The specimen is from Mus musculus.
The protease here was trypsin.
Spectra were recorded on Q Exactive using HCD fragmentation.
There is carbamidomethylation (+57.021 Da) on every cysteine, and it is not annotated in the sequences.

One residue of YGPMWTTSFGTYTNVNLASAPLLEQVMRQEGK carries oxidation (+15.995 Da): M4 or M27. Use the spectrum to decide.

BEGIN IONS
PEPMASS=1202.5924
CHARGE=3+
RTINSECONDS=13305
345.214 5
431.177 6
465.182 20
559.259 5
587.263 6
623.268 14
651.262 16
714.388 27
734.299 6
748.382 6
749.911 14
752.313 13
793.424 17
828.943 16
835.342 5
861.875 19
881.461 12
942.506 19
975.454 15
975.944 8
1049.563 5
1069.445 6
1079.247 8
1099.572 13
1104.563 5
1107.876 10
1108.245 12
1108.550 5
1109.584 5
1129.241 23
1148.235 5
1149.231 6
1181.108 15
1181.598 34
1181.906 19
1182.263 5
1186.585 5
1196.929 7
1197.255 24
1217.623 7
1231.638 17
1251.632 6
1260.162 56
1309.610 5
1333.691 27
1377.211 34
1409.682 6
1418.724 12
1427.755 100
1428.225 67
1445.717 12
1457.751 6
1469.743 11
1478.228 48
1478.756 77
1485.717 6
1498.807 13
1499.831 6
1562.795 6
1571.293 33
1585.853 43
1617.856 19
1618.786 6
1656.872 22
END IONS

Result: site M4, YGPM(ox)WTTSFGTYTNVNLASAPLLEQVMRQEGK. There is a fit between y23++ at 1260.162, y12+ at 1427.755 and y27++ at 1478.228 and M4, and none between y23++ at 1260.162, y12+ at 1427.755 and y27++ at 1478.228 and M27.

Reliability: high
Annotated peaks: {"431.177": "int(PM(ox)W)", "465.182": "b4+", "587.263": "b5-CH4SO+", "623.268": "a5+", "651.262": "b5+", "714.388": "y12++", "734.299": "b6-H2O+", "748.382": "y6+", "749.911": "y13++", "752.313": "b6+", "793.424": "y14++", "828.943": "y15++", "835.342": "b7-H2O+", "942.506": "y17++", "1069.445": "b9-H2O+", "1099.572": "y20++", "1104.563": "y9+", "1148.235": "y31+++", "1181.108": "y21++", "1196.929": "p-NH3+++", "1197.255": "p-NH3+++ iso1", "1217.623": "y10+", "1231.638": "y22++", "1251.632": "y23-NH3++", "1260.162": "y23++", "1333.691": "y24++", "1377.211": "y25++", "1418.724": "y26-H2O++", "1427.755": "y12+", "1469.743": "y27-NH3++", "1478.228": "y27++", "1498.807": "y13+", "1562.795": "y28-NH3++", "1571.293": "y28++", "1585.853": "y14+", "1656.872": "y15+"}